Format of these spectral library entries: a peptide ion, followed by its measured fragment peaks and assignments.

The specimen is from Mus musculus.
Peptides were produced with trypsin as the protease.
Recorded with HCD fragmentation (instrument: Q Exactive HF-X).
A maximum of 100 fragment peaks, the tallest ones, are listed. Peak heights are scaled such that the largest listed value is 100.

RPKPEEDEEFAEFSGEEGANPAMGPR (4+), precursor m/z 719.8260
198.087	2	?
199.072	1	?
199.108	3	?
200.103	14	?
207.113	16	?
235.107	11	?
246.156	63	?
249.159	20	?
254.161	20	b2
314.665	21	y6 2+
316.113	6	?
329.192	20	y3
353.180	7	?
371.192	8	?
402.234	11	?
460.232	18	y4
477.760	9	?
491.758	20	?
499.287	93	?
531.273	13	y5
542.332	20	?
555.759	14	b9 2+
574.966	13	?
628.323	100	y6
629.313	36	?
687.330	29	?
698.339	51	?
698.506	44	?
717.677	77	?
717.843	69	?
801.590	80	?
801.790	82	?
806.785	72	?
806.985	73	?
824.595	92	?
824.795	96	?
940.466	48	?
940.944	23	?
969.203	19	?
969.455	25	?
988.496	20	?
999.470	26	y10
1004.433	7	y19-NH3 2+
1005.549	6	?
1032.450	10	b18 2+
1110.507	21	b9
1125.517	8	?
1142.578	10	?
1143.557	12	?
1185.544	8	y12
1210.571	4	?
1224.540	4	?
1257.582	7	b10
1258.566	5	?
1272.582	5	y13
1328.603	8	b11
1338.635	5	?
1457.656	11	b12
1459.670	3	?
1604.735	3	b13
ID confidence: almost certain

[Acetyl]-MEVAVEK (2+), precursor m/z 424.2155
70.066	15	?
72.081	37	imm. V
84.081	26	imm. K-NH3
85.040	16	?
86.097	100	?
98.060	20	?
102.055	28	imm. E
104.053	47	imm. M
120.081	26	?
146.063	69	a1
147.113	27	y1
174.058	38	b1
201.123	15	internal EV-CO
214.548	7	?
229.118	9	internal EV
245.154	5	?
258.144	18	y2-H2O
276.155	24	y2
300.156	13	internal EVA
303.100	9	b2
312.153	7	?
353.217	4	?
375.224	12	y3
399.225	4	internal EVAV
407.226	4	?
408.218	4	?
446.260	21	y4
517.333	3	?
518.295	2	?
519.271	2	?
531.326	2	?
545.329	16	y5
621.276	2	?
656.362	6	y6-H2O
664.396	3	?
674.371	22	y6
789.397	2	?
ID confidence: almost certain